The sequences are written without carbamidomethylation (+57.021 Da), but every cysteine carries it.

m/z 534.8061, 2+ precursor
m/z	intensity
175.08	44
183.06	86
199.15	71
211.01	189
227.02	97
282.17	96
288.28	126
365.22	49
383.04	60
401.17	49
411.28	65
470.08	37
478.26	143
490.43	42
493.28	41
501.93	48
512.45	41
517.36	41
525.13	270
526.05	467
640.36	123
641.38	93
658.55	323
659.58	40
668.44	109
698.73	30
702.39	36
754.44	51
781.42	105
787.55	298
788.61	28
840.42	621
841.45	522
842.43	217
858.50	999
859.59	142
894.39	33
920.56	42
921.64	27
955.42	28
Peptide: (ac)-APAEGVLTLR
How sure: 0.70
Annotated peaks:
* 175.08 = y1
* 288.28 = y2
* 658.55 = y6
* 787.55 = y7
* 858.50 = y8
* 478.26 = y9²⁺
* 211.01 = b2
* 282.17 = b3
* 411.28 = b4
* 781.42 = b8
* 183.06 = a2
* 526.05 = p-H2O²⁺
* 659.58 = y6 13C
* 788.61 = y7 13C
* 859.59 = y8 13C

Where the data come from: The specimen is from Homo sapiens. Sample details: strain: MCF-7; material: cells; extract: immunoprecipitate, in-gel trypsin digest. Proteolytic enzyme: trypsin. Fragments were measured at unit resolution, so match them within 0.5 m/z.